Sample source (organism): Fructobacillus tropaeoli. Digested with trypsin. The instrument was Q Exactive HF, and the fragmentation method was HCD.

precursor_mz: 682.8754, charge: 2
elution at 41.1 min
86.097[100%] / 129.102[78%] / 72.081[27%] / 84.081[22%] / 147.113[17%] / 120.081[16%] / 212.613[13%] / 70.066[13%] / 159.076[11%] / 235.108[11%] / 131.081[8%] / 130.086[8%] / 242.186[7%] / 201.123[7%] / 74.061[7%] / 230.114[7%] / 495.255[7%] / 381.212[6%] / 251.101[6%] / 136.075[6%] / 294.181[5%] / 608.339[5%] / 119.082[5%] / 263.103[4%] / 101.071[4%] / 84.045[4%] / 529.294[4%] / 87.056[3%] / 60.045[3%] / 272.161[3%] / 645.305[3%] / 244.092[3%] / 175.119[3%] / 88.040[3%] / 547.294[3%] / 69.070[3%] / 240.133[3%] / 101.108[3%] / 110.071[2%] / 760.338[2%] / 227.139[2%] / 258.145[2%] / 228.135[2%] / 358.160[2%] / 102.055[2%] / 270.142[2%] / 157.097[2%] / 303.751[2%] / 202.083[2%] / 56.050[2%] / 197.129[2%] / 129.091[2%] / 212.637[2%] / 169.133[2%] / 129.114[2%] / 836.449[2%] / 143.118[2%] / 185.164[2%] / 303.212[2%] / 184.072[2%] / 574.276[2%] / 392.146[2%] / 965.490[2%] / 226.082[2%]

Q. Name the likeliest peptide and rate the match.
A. {"SAIKEEVINSFK": 0.99}

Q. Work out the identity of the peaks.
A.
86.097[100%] immonium L/I / 129.102[78%] y1-H2O / 72.081[27%] immonium V / 84.081[22%] immonium K-NH3 / 147.113[17%] y1 / 120.081[16%] immonium F / 212.613[13%] ? / 70.066[13%] ? / 159.076[11%] b2 / 235.108[11%] internal SF / 131.081[8%] a2 / 130.086[8%] y1-NH3 / 242.186[7%] internal IK / 201.123[7%] ? / 74.061[7%] ? / 230.114[7%] ? / 495.255[7%] y4 / 381.212[6%] y3 / 251.101[6%] ? / 136.075[6%] ? / 294.181[5%] y2 / 608.339[5%] y5 / 119.082[5%] ? / 263.103[4%] ? / 101.071[4%] ? / 84.045[4%] immonium E-H2O / 529.294[4%] b5 / 87.056[3%] immonium N / 60.045[3%] a1 / 272.161[3%] b3 / 645.305[3%] ? / 244.092[3%] ? / 175.119[3%] ? / 88.040[3%] ? / 547.294[3%] y9(2+) / 69.070[3%] ? / 240.133[3%] internal KE-H2O / 101.108[3%] immonium K / 110.071[2%] ? / 760.338[2%] ? / 227.139[2%] ? / 258.145[2%] internal KE / 228.135[2%] internal IN / 358.160[2%] internal EEV / 102.055[2%] immonium E / 270.142[2%] ? / 157.097[2%] ? / 303.751[2%] ? / 202.083[2%] internal NS / 56.050[2%] ? / 197.129[2%] ? / 129.091[2%] ? / 212.637[2%] ? / 169.133[2%] ? / 129.114[2%] ? / 836.449[2%] y7 / 143.118[2%] ? / 185.164[2%] ? / 303.212[2%] ? / 184.072[2%] internal NS-H2O / 574.276[2%] ? / 392.146[2%] ? / 965.490[2%] y8 / 226.082[2%] ?